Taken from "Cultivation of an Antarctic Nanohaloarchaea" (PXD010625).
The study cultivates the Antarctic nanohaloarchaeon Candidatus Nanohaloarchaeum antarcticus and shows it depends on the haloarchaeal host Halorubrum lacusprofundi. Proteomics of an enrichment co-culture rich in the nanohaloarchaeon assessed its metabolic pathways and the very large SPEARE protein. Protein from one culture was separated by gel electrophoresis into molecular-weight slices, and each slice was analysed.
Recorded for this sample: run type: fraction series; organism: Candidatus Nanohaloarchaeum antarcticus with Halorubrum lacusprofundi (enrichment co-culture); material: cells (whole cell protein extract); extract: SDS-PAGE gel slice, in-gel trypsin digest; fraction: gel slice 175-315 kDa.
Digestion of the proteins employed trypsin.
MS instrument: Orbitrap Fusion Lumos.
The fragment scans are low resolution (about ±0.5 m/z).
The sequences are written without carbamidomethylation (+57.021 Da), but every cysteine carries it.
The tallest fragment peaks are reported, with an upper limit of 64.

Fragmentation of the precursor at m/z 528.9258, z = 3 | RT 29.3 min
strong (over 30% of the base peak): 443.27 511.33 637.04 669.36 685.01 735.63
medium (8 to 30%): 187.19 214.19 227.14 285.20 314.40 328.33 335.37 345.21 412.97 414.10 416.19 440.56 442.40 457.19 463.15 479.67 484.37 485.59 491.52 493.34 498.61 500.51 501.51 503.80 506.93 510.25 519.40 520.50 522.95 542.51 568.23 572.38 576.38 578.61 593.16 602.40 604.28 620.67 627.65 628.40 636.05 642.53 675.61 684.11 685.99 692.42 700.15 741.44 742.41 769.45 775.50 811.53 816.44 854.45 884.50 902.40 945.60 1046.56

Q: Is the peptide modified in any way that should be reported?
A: Nope.

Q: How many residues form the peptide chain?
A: Number of residues: 15.

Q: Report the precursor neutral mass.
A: M = (m/z − 1.00728) × 3 = 1583.756 Da.

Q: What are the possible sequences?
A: AAAVPETEFPEPGNR
Chance of being right: 0.99

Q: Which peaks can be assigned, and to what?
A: 214.19: b3, 285.20: a4, 335.37: y6^2+, 443.27: y4, 511.33: a6, 572.38: y5, 637.04: y11^2+, 669.36: y6, 769.45: b8, 816.44: y7, 1046.56: y9

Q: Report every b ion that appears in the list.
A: b3 and b8.